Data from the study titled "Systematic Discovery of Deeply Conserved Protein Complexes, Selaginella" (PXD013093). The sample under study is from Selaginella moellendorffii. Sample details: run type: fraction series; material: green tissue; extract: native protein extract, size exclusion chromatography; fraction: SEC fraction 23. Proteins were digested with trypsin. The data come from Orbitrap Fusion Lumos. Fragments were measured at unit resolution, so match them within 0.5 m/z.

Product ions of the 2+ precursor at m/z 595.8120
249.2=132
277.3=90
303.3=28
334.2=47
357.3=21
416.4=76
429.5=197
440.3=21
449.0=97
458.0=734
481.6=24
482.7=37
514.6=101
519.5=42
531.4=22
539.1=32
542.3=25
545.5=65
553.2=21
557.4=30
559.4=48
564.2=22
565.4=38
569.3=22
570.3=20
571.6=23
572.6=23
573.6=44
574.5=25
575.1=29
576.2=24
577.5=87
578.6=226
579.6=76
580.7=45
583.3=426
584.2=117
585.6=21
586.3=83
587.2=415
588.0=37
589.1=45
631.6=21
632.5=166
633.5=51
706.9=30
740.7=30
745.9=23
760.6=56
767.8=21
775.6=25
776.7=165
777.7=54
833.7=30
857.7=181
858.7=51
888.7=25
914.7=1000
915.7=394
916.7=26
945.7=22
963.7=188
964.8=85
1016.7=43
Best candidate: YLGPQSELQR
Est. probability: 99%
Elemental formula: C52H83N15O17
Theoretical neutral mass: 1189.6091 Da
Mass error: +0.3 ppm
Explained intensity: 62%
Cleavages seen: 9 of 9
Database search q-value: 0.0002
Protein match: Mg-protoporphyrin IX chelatase (SELMODRAFT_235795, D8T1P5)
Precursor neutral mass: 1189.609 Da
Peak annotations:
m/z 303.3: y(2)
m/z 416.4: y(3)
m/z 545.5: y(4)
m/z 632.5: y(5)
m/z 760.6: y(6)
m/z 857.7: y(7)
m/z 429.5: y(7)^2
m/z 914.7: y(8)
m/z 458.0: y(8)^2
m/z 514.6: y(9)^2
m/z 277.3: b(2)
m/z 559.4: b(5)
m/z 775.6: b(7)
m/z 888.7: b(8)
m/z 1016.7: b(9)
m/z 449.0: y(8)-H2O^2
m/z 542.3: b(5)-NH3
m/z 249.2: a(2)
m/z 587.2: p-H2O^2
m/z 633.5: y(5) isotope
m/z 858.7: y(7) isotope
m/z 915.7: y(8) isotope